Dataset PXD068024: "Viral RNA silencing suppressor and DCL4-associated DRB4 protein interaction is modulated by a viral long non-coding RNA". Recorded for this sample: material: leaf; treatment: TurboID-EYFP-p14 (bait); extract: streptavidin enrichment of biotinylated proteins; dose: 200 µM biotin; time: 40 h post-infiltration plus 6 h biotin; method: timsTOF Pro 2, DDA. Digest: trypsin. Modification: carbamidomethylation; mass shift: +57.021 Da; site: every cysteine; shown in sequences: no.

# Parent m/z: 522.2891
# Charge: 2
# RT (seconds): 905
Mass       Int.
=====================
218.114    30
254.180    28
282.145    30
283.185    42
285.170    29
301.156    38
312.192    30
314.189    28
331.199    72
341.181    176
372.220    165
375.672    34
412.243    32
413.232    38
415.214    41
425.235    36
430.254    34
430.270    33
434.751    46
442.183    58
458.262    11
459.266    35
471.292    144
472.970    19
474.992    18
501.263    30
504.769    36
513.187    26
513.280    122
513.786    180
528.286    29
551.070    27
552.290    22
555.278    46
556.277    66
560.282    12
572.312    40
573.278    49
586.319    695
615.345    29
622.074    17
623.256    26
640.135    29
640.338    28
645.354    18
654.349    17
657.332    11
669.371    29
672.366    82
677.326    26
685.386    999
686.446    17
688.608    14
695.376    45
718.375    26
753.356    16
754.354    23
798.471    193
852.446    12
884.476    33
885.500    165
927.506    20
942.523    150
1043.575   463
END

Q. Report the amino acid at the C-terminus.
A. Lysine [K].

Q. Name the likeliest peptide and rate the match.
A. TGSIVDVPAGK, 99%

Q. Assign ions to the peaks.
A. 372.220 is y4, 471.292 is y5, 586.319 is y6, 685.386 is y7, 798.471 is y8, 885.500 is y9, 942.523 is y10, 458.262 is b5, 341.181 is b4-H2O, 555.278 is b6-H2O, 654.349 is b7-H2O, 218.114 is a3, 513.280 is parent-H2O 2+, 1043.575 is parent